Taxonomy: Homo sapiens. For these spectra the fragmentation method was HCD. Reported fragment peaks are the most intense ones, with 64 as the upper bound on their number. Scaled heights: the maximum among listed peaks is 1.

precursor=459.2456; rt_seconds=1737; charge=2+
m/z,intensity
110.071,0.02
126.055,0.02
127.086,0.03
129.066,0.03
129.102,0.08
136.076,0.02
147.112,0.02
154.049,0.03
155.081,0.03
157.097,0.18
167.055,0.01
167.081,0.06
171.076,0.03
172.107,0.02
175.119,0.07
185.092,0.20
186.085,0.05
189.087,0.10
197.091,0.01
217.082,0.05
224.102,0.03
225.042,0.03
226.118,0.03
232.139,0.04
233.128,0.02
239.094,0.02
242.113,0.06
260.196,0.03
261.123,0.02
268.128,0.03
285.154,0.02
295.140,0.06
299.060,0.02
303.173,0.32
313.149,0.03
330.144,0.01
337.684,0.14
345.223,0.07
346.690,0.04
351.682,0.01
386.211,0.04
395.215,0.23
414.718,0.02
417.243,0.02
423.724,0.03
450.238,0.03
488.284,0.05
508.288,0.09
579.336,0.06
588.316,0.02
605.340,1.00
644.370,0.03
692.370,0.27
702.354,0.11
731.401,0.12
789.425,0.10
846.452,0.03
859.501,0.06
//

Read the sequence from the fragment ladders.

The precursor m/z of 459.2456 at charge 2+ translates to a neutral mass of 916.477 Da.

In the y series, reading runs from the C-terminus and begins at water plus a proton (19.018):
y1 175.119: +156.101 = R
y2 232.139: +57.020 = G
y3 345.223: +113.084 = L/I
y4 508.288: +163.065 = Y
y5 605.340: +97.052 = P
y6 692.370: +87.030 = S
y7 789.425: +97.055 = P
y8 846.452: +57.027 = G
From the last y ion to the intact peptide (MH+): 71.03 = A

From a start of one proton (1.007), the b ions read from the N-terminal end:
b 129.066: +128.059 = a mass that would fit Q, or A + G
b 226.118: +97.052 = P
b 313.149: +87.031 = S

So the match is AGPSPYLGR, and its mass works out to 916.477 Da. Note that the steps do not separate L from I.

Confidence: near certain, 99%
Peak labels: 605.340: y5, 303.173: y5²⁺, 692.370: y6, 395.215: y7²⁺, 185.092: int PS, 157.097: int PS-CO, 337.684: y6-H2O²⁺, 789.425: y7, 508.288: y4, 345.223: y3, 175.119: y1, 295.140: b4-H2O, 167.081: int PS-H2O, 242.113: int GPS, 386.211: y7-H2O²⁺, 232.139: y2, 346.690: y6²⁺, 155.081: int GP, 846.452: y8, 129.066: b2, 127.086: int GP-CO, 313.149: b4, 423.724: y8²⁺, 224.102: int GPS-H2O, 450.238: precursor-H2O²⁺, 226.118: b3, 233.128: int PY-CO, 588.316: y5-NH3, 285.154: a4, 261.123: int PY, 414.718: y8-H2O²⁺, 136.076: Y immonium